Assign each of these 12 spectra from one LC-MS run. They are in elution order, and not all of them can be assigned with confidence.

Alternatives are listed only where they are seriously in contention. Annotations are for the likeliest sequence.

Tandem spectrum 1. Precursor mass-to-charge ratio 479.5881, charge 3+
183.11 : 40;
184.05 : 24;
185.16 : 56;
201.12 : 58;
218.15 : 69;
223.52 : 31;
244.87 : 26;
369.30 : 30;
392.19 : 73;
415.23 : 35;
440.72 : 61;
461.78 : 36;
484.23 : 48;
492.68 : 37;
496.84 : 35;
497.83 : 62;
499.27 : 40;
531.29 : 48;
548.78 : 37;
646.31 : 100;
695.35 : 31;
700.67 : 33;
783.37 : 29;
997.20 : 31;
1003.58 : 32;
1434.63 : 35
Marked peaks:
| m/z | ion |
|---|---|
| 201.12 | a2 |
| 392.19 | y6^2 |
| 440.72 | y7^2 |
| 484.23 | y8^2 |
| 531.29 | y4 |
| 646.31 | y5 |
| 783.37 | y6 |
Top hit: EVIKSPHDVQER (0.90)
Modifications: none; Error: +0.4 ppm; Share of listed intensity explained: 37%; Bonds covered: 5 of 11; Observed mass: 1435.742 Da

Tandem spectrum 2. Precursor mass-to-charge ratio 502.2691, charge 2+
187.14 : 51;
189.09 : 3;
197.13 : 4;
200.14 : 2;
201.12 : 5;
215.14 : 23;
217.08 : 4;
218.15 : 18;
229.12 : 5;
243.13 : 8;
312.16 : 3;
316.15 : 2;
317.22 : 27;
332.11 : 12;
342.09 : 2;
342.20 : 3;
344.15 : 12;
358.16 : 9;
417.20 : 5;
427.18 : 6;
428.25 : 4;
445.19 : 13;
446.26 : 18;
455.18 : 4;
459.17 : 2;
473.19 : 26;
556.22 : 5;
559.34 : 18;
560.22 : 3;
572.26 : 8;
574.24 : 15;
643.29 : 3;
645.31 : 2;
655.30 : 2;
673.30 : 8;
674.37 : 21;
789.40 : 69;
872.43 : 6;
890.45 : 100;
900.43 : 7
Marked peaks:
| m/z | ion |
|---|---|
| 187.14 | a2 |
| 189.09 | internal TD-CO |
| 197.13 | b2-H2O |
| 200.14 | y2-H2O |
| 201.12 | y2-NH3 |
| 215.14 | b2 |
| 217.08 | internal TD |
| 218.15 | y2 |
| 229.12 | internal DI |
| 243.13 | internal IE |
| 312.16 | b3-H2O |
| 317.22 | y3 |
| 332.11 | internal TDD |
| 342.20 | internal IEV |
| 344.15 | internal DDI |
| 358.16 | internal DIE |
| 417.20 | a4 |
| 427.18 | b4-H2O |
| 428.25 | y4-H2O |
| 445.19 | b4 |
| 446.26 | y4 |
| 473.19 | internal DDIE |
| 559.34 | y5 |
| 674.37 | y6 |
| 789.40 | y7 |
| 872.43 | y8-H2O |
| 890.45 | y8 |
Top hit: ITDDIEVAK (0.99)
Modifications: none; Error: +0.3 ppm; Share of listed intensity explained: 88%; Bonds covered: 7 of 8; Observed mass: 1002.524 Da

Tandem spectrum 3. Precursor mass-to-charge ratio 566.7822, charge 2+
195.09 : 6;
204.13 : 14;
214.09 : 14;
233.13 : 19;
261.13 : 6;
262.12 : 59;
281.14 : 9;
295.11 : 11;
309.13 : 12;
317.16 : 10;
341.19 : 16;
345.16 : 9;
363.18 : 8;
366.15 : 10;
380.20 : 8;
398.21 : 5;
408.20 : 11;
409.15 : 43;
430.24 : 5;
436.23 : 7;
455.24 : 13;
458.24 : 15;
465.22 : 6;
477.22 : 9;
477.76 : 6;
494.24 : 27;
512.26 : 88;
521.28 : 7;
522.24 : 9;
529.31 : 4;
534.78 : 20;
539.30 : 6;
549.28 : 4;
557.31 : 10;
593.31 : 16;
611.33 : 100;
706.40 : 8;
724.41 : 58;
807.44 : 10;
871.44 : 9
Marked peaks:
| m/z | ion |
|---|---|
| 195.09 | internal GH |
| 204.13 | y2 |
| 233.13 | internal M[Oxidation]I-CO |
| 261.13 | internal M[Oxidation]I |
| 262.12 | b3 |
| 295.11 | internal FM[Oxidation] |
| 309.13 | internal GGGH |
| 341.19 | y3 |
| 345.16 | b4-CH4SO |
| 380.20 | y4-H2O |
| 398.21 | y4 |
| 408.20 | internal FM[Oxidation]I |
| 409.15 | b4 |
| 436.23 | y9^2 |
| 455.24 | y5 |
| 458.24 | b5-CH4SO |
| 465.22 | b10^2 |
| 494.24 | a5 |
| 512.26 | y6 |
| 522.24 | b5 |
| 534.78 | prec-CH4SO^2 |
| 557.31 | b6-CH4SO |
| 611.33 | y7 |
| 724.41 | y8 |
| 807.44 | y9-CH4SO |
| 871.44 | y9 |
Top hit: GGFM[Oxidation]IVGGGHGK (0.99)
Modifications: oxidation on M4; Error: +0.3 ppm; Share of listed intensity explained: 84%; Bonds covered: 8 of 11; Observed mass: 1131.550 Da

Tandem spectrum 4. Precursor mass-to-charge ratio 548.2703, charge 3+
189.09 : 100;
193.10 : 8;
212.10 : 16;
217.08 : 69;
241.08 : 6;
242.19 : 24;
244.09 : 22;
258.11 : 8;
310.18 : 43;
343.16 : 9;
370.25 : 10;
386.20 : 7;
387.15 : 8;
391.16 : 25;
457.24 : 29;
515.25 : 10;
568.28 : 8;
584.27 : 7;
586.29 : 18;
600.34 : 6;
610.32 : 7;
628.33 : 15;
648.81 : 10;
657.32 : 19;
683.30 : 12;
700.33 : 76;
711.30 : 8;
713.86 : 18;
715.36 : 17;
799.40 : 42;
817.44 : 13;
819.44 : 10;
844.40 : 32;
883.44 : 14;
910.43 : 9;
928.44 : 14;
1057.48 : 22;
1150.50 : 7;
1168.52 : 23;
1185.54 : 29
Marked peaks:
| m/z | ion |
|---|---|
| 189.09 | a2 |
| 217.08 | b2 |
| 242.19 | internal LK |
| 244.09 | internal NE |
| 258.11 | internal QE |
| 310.18 | y2 |
| 343.16 | internal EVN |
| 370.25 | internal LKQ |
| 386.20 | internal KQE |
| 387.15 | internal QEE |
| 391.16 | internal NEF |
| 457.24 | y3 |
| 515.25 | internal KQEE |
| 568.28 | y4-H2O |
| 584.27 | y9-H2O^2 |
| 586.29 | y4 |
| 648.81 | y10-NH3^2 |
| 657.32 | y10^2 |
| 683.30 | y5-NH3 |
| 700.33 | y5 |
| 713.86 | y11^2 |
| 715.36 | b6 |
| 799.40 | y6 |
| 844.40 | b7 |
| 910.43 | y7-H2O |
| 928.44 | y7 |
| 1057.48 | y8 |
| 1168.52 | y9-NH3 |
| 1185.54 | y9 |
Top hit: SELKQEEVNEFYK (0.99)
Modifications: none; Error: +0.3 ppm; Share of listed intensity explained: 87%; Bonds covered: 10 of 12; Observed mass: 1641.789 Da

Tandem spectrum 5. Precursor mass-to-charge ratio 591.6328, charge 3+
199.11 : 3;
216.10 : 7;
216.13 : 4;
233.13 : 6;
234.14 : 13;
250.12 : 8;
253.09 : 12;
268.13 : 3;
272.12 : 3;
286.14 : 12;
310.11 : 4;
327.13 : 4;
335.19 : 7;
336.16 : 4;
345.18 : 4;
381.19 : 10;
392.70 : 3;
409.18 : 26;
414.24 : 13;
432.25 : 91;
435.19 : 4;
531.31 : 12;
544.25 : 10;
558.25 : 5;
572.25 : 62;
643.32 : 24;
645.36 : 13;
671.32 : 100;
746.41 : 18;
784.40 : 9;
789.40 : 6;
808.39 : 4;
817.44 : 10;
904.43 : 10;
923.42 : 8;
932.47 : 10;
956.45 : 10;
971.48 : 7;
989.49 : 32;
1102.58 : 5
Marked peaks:
| m/z | ion |
|---|---|
| 199.11 | internal PT |
| 216.10 | internal TN |
| 216.13 | y2-H2O |
| 234.14 | y2 |
| 253.09 | b2 |
| 272.12 | internal DGV |
| 286.14 | internal IGD |
| 310.11 | b3 |
| 335.19 | y3 |
| 336.16 | b6^2 |
| 381.19 | a4 |
| 392.70 | b7^2 |
| 409.18 | b4 |
| 414.24 | y4-H2O |
| 432.25 | y4 |
| 435.19 | internal DGVY |
| 531.31 | y5 |
| 544.25 | a5 |
| 572.25 | b5 |
| 643.32 | a6 |
| 645.36 | y6 |
| 671.32 | b6 |
| 746.41 | y7 |
| 784.40 | b7 |
| 817.44 | y8 |
| 932.47 | y9 |
| 956.45 | b9 |
| 971.48 | y10-H2O |
| 989.49 | y10 |
| 1102.58 | y11 |
Top hit: HDGVYVIGDATNVPTSK (0.99)
Modifications: none; Error: +1.4 ppm; Share of listed intensity explained: 90%; Bonds covered: 14 of 16; Observed mass: 1771.877 Da

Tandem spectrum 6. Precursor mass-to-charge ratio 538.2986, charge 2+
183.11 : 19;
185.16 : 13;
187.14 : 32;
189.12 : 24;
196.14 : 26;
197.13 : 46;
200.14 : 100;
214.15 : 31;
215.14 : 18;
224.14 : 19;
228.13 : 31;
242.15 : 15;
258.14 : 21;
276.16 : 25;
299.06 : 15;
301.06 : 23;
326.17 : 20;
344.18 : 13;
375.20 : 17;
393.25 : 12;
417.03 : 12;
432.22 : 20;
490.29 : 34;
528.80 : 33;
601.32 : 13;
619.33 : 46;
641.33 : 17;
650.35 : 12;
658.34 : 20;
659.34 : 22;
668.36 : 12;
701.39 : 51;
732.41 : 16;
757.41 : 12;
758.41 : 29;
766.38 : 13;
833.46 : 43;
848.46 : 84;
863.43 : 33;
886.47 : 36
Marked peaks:
| m/z | ion |
|---|---|
| 200.14 | a2 |
| 228.13 | b2 |
| 375.20 | b3 |
| 701.39 | y7 |
| 848.46 | y8 |
Top hit: NLFGAGQQLK (0.90)
Modifications: none; Error: +0.4 ppm; Share of listed intensity explained: 26%; Bonds covered: 2 of 9; Observed mass: 1074.583 Da

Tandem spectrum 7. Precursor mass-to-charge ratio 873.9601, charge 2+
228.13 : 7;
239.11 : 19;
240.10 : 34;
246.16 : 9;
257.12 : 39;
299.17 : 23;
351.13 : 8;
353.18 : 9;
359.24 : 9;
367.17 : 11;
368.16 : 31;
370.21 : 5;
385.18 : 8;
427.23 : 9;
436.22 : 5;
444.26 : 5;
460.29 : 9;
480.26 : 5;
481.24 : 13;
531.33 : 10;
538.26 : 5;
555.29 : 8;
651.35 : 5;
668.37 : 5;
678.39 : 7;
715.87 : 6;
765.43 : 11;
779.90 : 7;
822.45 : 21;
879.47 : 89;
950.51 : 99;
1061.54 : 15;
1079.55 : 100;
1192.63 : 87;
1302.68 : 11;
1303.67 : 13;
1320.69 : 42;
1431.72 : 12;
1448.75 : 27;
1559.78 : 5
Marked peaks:
| m/z | ion |
|---|---|
| 228.13 | internal VQ |
| 246.16 | y2 |
| 257.12 | internal QQ |
| 299.17 | b3 |
| 359.24 | y3 |
| 370.21 | internal QQL |
| 385.18 | internal QQQ |
| 427.23 | b4 |
| 460.29 | y4 |
| 531.33 | y5 |
| 538.26 | b5-NH3 |
| 555.29 | b5 |
| 651.35 | b6-NH3 |
| 668.37 | b6 |
| 678.39 | y6 |
| 715.87 | y14-H2O^2 |
| 765.43 | y7 |
| 779.90 | y15-H2O^2 |
| 822.45 | y8 |
| 879.47 | y9 |
| 950.51 | y10 |
| 1061.54 | y11-H2O |
| 1079.55 | y11 |
| 1192.63 | y12 |
| 1302.68 | y13-H2O |
| 1303.67 | y13-NH3 |
| 1320.69 | y13 |
| 1431.72 | y14-NH3 |
| 1448.75 | y14 |
| 1559.78 | y15-NH3 |
Top hit: AVQQQLEAGGSFATLAR (0.99)
Modifications: none; Error: -0.2 ppm; Share of listed intensity explained: 83%; Bonds covered: 13 of 16; Observed mass: 1745.906 Da

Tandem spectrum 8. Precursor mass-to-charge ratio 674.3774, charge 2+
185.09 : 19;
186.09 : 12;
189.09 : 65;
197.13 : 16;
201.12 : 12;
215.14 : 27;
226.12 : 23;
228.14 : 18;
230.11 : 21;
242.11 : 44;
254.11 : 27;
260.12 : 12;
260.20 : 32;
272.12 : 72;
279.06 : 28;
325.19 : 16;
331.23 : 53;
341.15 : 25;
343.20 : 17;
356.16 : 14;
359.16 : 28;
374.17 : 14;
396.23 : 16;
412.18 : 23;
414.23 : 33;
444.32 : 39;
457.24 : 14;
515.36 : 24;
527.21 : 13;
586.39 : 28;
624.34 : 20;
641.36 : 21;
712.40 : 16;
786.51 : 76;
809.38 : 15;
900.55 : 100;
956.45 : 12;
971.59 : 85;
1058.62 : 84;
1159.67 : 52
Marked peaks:
| m/z | ion |
|---|---|
| 186.09 | internal AN |
| 189.09 | b2 |
| 201.12 | internal IS |
| 228.14 | internal NI |
| 230.11 | internal SAA |
| 242.11 | internal TSA-H2O |
| 260.12 | internal TSA |
| 260.20 | y2 |
| 272.12 | b3-H2O |
| 331.23 | y3 |
| 343.20 | internal ISAA |
| 359.16 | b4-H2O |
| 374.17 | internal TSAN |
| 444.32 | y4 |
| 515.36 | y5 |
| 586.39 | y6 |
| 786.51 | y8 |
| 900.55 | y9 |
| 971.59 | y10 |
| 1058.62 | y11 |
| 1159.67 | y12 |
Top hit: STTSANISAALALK (0.99)
Modifications: none; Error: -0.2 ppm; Share of listed intensity explained: 70%; Bonds covered: 10 of 13; Observed mass: 1346.740 Da

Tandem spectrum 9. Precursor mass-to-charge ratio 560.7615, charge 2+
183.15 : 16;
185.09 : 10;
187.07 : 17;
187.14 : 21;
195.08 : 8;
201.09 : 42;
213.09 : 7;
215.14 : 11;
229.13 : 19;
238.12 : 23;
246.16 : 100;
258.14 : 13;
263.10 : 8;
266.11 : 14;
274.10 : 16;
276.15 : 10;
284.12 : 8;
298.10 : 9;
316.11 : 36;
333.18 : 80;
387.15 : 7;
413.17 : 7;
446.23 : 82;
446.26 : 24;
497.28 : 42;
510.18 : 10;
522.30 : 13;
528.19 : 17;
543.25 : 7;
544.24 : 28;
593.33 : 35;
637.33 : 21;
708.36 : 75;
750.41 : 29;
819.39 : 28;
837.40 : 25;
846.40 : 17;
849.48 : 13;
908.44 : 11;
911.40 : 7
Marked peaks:
| m/z | ion |
|---|---|
| 185.09 | a2 |
| 195.08 | b2-H2O |
| 213.09 | b2 |
| 258.14 | y2-H2O |
| 266.11 | b3-H2O |
| 276.15 | y2 |
| 284.12 | b3 |
| 298.10 | internal AED-H2O |
| 316.11 | internal AED |
| 333.18 | y3 |
| 413.17 | b4 |
| 446.26 | y4 |
| 510.18 | b5-H2O |
| 528.19 | b5 |
| 593.33 | y5 |
| 708.36 | y6 |
| 819.39 | y7-H2O |
| 837.40 | y7 |
| 908.44 | y8 |
Top hit: [Gln->pyro-Glu]-QTAEDFLGEK (0.99)
Modifications: cyclisation to pyroglutamate on the N-terminus; Error: +0.0 ppm; Share of listed intensity explained: 44%; Bonds covered: 7 of 9; Observed mass: 1119.508 Da

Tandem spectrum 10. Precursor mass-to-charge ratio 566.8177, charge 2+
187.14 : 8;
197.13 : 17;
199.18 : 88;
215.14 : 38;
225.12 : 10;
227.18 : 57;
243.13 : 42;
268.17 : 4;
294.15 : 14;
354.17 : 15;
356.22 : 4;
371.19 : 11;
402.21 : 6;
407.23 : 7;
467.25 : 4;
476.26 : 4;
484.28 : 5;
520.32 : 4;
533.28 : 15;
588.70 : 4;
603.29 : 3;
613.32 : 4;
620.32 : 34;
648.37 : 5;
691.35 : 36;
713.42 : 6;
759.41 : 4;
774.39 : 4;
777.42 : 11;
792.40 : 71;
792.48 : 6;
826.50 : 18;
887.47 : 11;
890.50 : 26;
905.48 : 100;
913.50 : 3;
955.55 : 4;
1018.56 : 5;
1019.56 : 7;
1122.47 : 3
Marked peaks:
| m/z | ion |
|---|---|
| 215.14 | a2 |
| 225.12 | b2-H2O |
| 243.13 | b2 |
| 294.15 | y2 |
| 356.22 | b3 |
| 371.19 | internal IEQ |
| 407.23 | y3 |
| 467.25 | b4-H2O |
| 484.28 | internal IEQI |
| 520.32 | y4 |
| 613.32 | b5 |
| 648.37 | y5 |
| 713.42 | y6-CH4SO |
| 759.41 | y6-H2O |
| 777.42 | y6 |
| 826.50 | y7-CH4SO |
| 890.50 | y7 |
| 955.55 | y8-CH4SO |
Top hit: IEIEQIIM[Oxidation]K (0.99)
Modifications: oxidation on M8; Error: -0.1 ppm; Share of listed intensity explained: 30%; Bonds covered: 6 of 8; Observed mass: 1131.621 Da

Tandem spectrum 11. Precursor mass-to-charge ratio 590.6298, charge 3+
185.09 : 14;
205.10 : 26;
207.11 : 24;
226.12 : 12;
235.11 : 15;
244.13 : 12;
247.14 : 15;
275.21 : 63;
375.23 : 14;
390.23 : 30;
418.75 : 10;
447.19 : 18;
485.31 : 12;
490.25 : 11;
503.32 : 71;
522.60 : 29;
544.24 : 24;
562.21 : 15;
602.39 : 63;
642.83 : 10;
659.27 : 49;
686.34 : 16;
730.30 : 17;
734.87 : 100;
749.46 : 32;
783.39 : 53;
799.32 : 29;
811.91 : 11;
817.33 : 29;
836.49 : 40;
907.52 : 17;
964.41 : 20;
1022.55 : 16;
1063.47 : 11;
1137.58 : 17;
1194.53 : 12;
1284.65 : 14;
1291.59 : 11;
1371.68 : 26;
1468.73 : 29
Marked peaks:
| m/z | ion |
|---|---|
| 185.09 | internal PS |
| 205.10 | b2 |
| 207.11 | internal SF-CO |
| 235.11 | internal SF |
| 244.13 | internal DK |
| 247.14 | internal FV |
| 275.21 | y2 |
| 375.23 | y6^2 |
| 390.23 | y3 |
| 418.75 | y7^2 |
| 447.19 | internal PSFD |
| 485.31 | y4-H2O |
| 490.25 | y13^3 |
| 503.32 | y4 |
| 522.60 | y14^3 |
| 544.24 | internal PPSFD |
| 562.21 | internal PSFDD |
| 602.39 | y5 |
| 642.83 | y11^2 |
| 659.27 | internal PPSFDD |
| 686.34 | y12^2 |
| 734.87 | y13^2 |
| 749.46 | y6 |
| 783.39 | y14^2 |
| 811.91 | y15^2 |
| 836.49 | y7 |
| 907.52 | y8 |
| 1022.55 | y9 |
| 1137.58 | y10 |
| 1284.65 | y11 |
| 1371.68 | y12 |
| 1468.73 | y13 |
Top hit: FGPPSFDDASFVLDKK (0.99)
Modifications: none; Error: +0.2 ppm; Share of listed intensity explained: 86%; Bonds covered: 14 of 15; Observed mass: 1768.868 Da

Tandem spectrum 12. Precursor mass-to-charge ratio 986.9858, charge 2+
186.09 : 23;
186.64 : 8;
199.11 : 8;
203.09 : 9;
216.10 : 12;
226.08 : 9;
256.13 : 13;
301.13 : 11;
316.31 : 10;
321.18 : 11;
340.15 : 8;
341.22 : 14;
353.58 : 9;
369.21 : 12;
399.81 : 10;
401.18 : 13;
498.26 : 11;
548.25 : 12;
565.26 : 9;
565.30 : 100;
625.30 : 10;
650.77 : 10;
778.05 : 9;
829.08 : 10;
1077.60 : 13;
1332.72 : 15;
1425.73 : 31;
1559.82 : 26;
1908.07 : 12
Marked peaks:
| m/z | ion |
|---|---|
| 256.13 | internal PTG |
| 321.18 | y3 |
| 369.21 | internal PTGI |
| 401.18 | b4 |
| 498.26 | internal PTGIE |
| 548.25 | b5 |
| 565.30 | y5 |
| 1425.73 | y13 |
Top hit: ASQNFPTGIEYSIPFSSK (0.60); none of these (0.40)
Observed mass: 1971.957 Da

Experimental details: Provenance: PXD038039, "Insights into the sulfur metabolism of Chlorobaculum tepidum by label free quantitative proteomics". The sample was taken from Chlorobaculum tepidum TLS. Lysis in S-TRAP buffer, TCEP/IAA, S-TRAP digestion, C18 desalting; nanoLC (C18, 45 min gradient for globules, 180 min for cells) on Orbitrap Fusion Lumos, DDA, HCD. Sample conditions: material: extracellular sulfur globules; time: 20 hours post incubation. Peptides were generated by digestion with trypsin. Ion dissociation was performed by HCD.